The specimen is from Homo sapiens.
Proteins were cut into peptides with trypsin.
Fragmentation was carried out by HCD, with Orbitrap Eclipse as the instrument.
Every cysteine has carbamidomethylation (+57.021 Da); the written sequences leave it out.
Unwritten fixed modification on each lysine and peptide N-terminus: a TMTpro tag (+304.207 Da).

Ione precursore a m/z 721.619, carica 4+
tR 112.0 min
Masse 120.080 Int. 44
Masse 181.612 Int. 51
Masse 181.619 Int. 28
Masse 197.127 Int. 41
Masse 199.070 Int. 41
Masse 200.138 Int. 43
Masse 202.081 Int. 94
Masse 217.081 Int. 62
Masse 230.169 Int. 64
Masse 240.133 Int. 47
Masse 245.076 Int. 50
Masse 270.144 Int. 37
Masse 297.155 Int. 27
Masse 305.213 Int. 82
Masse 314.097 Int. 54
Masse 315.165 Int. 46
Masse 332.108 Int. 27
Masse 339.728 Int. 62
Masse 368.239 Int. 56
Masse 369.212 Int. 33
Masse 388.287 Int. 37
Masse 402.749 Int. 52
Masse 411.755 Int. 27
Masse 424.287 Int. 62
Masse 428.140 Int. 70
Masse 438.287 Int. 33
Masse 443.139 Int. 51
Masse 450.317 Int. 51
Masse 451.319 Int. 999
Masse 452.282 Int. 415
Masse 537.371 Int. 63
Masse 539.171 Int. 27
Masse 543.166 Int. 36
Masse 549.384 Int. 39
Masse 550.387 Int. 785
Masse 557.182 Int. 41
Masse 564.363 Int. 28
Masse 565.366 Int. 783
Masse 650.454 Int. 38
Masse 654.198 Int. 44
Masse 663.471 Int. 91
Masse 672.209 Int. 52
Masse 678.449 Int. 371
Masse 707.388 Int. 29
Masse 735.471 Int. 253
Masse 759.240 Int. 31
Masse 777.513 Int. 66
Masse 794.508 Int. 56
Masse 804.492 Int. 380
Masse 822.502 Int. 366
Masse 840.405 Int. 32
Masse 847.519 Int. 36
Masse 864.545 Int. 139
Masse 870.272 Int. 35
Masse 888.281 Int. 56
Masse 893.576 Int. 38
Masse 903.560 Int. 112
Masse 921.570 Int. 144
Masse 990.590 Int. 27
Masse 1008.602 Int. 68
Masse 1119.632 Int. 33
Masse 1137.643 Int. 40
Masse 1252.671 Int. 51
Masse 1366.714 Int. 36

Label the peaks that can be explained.
y(1) +K 451.32 | y(2) +V 550.39 | y(3) +L 663.47 | y(4) +N 777.51 | y(5) +S 864.55 | b(1) +F 452.28 | b(2) +I 565.37 | b(3) +I 678.45 | b(4) +G 735.47 | b(5) +S 822.50 | b(6) +V 921.57 | b(7) +S 1008.60 | b(8) +E 1137.64 | b(9) +D 1252.67 | b(10) +N 1366.71 | y(5)-NH3 847.52 | b(5)-H2O 804.49 | b(6)-H2O 903.56 | b(7)-H2O 990.59 | b(8)-H2O 1119.63 | a(1) 424.29 | a(2) 537.37 | a(3) 650.45 | a(5) 794.51 | a(6) 893.58 | int SE-H2O 199.07 | int SN 202.08 | int SE 217.08 | int ED 245.08 | int ISN-H2O 297.16 | int SED-H2O 314.10 | int ISN 315.17 | int SED 332.11 | imm. F 120.08 | tag ion 305.21

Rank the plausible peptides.
FIIGSVSEDNS[Phospho]EDEISNLVK
Match probability: 0.99
Other candidates: none

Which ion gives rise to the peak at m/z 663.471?
At m/z 663.471: y(3), corresponding to the last 3 residues (LVK), charge 1+.

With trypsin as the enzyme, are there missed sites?
Missed cleavages: none.

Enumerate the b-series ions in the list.
b1, b2, b3, b4, b5, b6, b7, b8, b9 and b10.